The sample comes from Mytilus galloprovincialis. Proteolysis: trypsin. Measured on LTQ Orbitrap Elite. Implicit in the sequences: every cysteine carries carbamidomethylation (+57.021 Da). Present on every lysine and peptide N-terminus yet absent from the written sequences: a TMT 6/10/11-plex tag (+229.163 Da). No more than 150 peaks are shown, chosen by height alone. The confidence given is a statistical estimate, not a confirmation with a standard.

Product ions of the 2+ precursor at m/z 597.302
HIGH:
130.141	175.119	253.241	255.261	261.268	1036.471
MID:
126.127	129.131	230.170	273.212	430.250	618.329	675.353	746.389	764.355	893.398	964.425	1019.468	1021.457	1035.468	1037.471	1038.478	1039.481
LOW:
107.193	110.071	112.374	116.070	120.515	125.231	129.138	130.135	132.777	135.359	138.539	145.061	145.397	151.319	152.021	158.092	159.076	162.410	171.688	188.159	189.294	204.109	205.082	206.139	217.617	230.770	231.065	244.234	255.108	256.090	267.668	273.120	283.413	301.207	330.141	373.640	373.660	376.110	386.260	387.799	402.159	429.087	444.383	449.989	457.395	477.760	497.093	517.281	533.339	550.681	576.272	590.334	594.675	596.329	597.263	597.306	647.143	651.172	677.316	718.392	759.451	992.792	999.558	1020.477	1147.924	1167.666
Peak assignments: y1 (175.119), y6 (576.272), y7 (677.316), y8 (764.355), y9 (893.398), b1 (301.207), b2 (430.250), b3 (517.281), b4 (618.329), b5 (675.353), b6 (746.389), y1-NH3 (158.092), y2-NH3 (273.120), y3-NH3 (330.141), a1 (273.212), a4 (590.334), a6 (718.392), cleaved tag (230.170), reporter ion (126.127), reporter ion (129.131), reporter ion (129.138), reporter ion (130.135), reporter ion (130.141)
First choice: AESTGATGDR - confident
Modified residues: only the fixed ones; Elemental formula: C44[13C]4H81N14[15N]O20; Calculated monoisotopic mass: 1192.5887 Da; Share of listed intensity explained: 38%; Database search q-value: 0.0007; From protein: Kinesin-like protein 6 (MGAL_10B076304, A0A8B6FW02); Position in protein: 240-249; Taxon: Mytilus galloprovincialis; Measured neutral mass: 1192.589 Da